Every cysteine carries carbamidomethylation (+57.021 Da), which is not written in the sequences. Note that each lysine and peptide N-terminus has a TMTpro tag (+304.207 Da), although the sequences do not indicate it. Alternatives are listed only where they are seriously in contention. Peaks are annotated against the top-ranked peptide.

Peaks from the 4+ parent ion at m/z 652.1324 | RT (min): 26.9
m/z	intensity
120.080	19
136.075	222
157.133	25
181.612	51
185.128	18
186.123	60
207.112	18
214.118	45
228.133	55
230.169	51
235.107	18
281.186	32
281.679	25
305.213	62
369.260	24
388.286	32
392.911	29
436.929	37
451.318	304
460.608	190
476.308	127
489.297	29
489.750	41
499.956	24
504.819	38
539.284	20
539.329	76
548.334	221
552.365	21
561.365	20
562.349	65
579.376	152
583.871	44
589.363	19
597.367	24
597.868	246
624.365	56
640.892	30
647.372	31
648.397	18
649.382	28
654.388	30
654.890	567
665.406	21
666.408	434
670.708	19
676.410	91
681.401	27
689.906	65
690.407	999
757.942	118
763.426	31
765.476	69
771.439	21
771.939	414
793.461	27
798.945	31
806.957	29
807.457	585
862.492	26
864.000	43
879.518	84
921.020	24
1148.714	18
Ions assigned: 451.318 y1, 579.376 y2, 666.408 y3, 765.476 y4, 879.518 y5, 369.260 b1++, 476.308 b3++, 504.819 b4++, 548.334 b5++, 597.868 b6++, 654.890 b7++, 690.407 b8++, 771.939 b9++, 807.457 b10++, 864.000 b11++, 921.020 b12++, 561.365 y2-H2O, 562.349 y2-NH3, 281.679 y2-NH3++, 648.397 y3-H2O, 862.492 y5-NH3, 539.329 b5-H2O++, 681.401 b8-H2O++, 763.426 b9-NH3++, 798.945 b10-NH3++, 157.133 int. AI-CO, 185.128 int. AI, 186.123 int. VN-CO, 207.112 int. AY-CO, 214.118 int. VN, 228.133 int. IN, 235.107 int. AY, 136.075 imm Y, 305.213 cleaved tag
Plausible peptides:
- KVDGSVNAYAINVSQK (99%)
Elemental formula: C97[13C]21H196N24[15N]6O34 | Theoretical neutral mass: 2604.5057 Da | Precursor mass error: -2.0 ppm | Intensity explained: 81% | Bonds covered: 14 of 15 | Organism: Homo sapiens | Precursor neutral mass: 2604.500 Da

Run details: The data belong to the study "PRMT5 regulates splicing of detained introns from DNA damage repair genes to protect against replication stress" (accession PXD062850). Sampled organism(s): Homo sapiens. Recorded for this sample: material: Merkel cell carcinoma cells. Cleaved with trypsin. Instrument and fragmentation method: Orbitrap Eclipse, HCD.